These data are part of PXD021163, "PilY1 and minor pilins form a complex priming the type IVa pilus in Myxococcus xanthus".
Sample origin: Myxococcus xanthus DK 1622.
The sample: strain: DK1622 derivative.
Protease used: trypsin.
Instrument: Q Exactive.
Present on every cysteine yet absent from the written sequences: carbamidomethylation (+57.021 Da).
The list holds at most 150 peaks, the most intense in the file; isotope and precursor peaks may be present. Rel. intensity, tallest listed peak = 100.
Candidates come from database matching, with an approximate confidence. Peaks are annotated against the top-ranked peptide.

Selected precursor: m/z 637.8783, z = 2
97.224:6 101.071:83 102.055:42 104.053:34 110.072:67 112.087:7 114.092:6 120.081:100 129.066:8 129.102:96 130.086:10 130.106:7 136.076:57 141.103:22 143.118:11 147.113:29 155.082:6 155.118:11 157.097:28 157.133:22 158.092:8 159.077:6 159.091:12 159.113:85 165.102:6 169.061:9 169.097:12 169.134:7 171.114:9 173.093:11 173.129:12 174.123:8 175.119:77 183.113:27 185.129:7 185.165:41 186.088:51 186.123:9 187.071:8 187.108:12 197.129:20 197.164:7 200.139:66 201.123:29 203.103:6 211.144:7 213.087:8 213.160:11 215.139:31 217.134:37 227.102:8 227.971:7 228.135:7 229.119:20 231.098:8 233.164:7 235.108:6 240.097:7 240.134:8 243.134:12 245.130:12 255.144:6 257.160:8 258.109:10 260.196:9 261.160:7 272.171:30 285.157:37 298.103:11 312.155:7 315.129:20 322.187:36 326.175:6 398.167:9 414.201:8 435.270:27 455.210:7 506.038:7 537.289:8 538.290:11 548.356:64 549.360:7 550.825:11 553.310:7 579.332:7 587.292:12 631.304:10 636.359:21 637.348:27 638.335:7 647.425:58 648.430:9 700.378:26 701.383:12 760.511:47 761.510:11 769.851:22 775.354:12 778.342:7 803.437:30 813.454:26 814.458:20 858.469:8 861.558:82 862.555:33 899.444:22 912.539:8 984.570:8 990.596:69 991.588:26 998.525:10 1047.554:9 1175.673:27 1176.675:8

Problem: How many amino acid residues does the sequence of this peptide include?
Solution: The peptide has 11 residues.

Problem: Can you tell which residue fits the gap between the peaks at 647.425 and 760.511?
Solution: The step is 113.086; leucine or isoleucine (L/I) has residue mass 113.084 and matches it.

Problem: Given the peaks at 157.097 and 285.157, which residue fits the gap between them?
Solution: For a gap of 128.060, the match is glutamine (Q), with residue mass 128.059.

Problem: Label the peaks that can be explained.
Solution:
ion	m/z
y1 +R	175.119
y2 +F	322.187
y3 +L	435.270
y4 +L	548.356
y5 +V	647.425
y6 +L	760.511
y7 +T	861.558
y8 +E	990.596
y10 +GQ	1175.673
b2 +VG	157.097
b3 +Q	285.157
b4 +E	414.201
y1-NH3	158.092
y9-H2O++	550.825
y10-H2O++	579.332
a2	129.102
a3	257.160
int(GQE)	315.129
Q immonium	101.071
E immonium	102.055
R-NH3 immonium	112.087
F immonium	120.081
a2 iso1	130.106
y4 iso1	549.360
y5 iso1	648.430
y6 iso1	761.510
y7 iso1	862.555
y10 iso1	1176.675

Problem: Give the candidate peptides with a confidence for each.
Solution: VGQETLVLLFR
Match confidence: 99%